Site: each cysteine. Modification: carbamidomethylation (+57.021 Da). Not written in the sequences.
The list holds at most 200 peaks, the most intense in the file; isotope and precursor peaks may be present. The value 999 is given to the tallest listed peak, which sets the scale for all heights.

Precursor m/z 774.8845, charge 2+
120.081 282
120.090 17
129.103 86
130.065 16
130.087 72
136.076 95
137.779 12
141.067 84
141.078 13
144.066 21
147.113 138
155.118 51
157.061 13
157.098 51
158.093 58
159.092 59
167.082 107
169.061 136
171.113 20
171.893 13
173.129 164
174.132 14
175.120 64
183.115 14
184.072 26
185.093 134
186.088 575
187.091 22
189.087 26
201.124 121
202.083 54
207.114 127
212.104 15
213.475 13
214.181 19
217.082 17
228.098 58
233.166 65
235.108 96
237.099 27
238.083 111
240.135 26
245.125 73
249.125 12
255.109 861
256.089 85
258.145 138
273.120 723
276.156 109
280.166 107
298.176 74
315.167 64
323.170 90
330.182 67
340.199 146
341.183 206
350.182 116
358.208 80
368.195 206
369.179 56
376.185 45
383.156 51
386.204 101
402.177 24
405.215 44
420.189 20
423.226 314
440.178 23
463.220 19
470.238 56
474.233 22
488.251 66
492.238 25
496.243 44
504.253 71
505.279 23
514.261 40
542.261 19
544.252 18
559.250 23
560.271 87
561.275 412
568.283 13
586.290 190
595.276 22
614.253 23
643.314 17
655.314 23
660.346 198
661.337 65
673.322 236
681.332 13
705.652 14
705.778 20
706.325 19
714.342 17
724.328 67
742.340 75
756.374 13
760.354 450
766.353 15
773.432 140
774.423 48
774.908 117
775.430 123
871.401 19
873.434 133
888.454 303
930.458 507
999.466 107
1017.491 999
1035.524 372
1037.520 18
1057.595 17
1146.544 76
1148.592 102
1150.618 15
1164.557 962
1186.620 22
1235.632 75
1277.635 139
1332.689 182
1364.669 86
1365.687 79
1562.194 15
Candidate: DTPSLFDLVGSQNR - 99%
Calculated mass: 1547.7580 Da; Error: -2.3 ppm; Explained intensity: 16%; Precursor neutral mass: 1547.754 Da; Residues the ladder does not order: D1-T2, S4-L5, D7-L8, S11-N13
Marked peaks:
y5: 561.28
y9: 1035.52
y8: 888.45
imm(F): 120.08
y6: 660.35
y12: 1332.69
y11: 1235.63
y4: 504.25
y1: 175.12
y1-NH3: 158.09
b4-H2O: 383.16
b5-H2O: 496.24
a2: 189.09
y5-NH3: 544.25
b2: 217.08
b6-H2O: 643.31

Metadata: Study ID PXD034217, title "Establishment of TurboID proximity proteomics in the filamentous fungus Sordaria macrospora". The sample originates from Sordaria macrospora. Sample details: material: mycelium; medium: Sordaria Westergaard's medium with 50 nM biotin and 40 mg/L arginine; time: 4 days growth; treatment: biotin boost 10 µM, 30 min; extract: biotin affinity purification (Strep-Tactin). Proteins were subjected to digestion with trypsin. The spectra were recorded on Q Exactive HF. Fragment peaks have been charge-reduced to 1+ wherever their charge could be determined.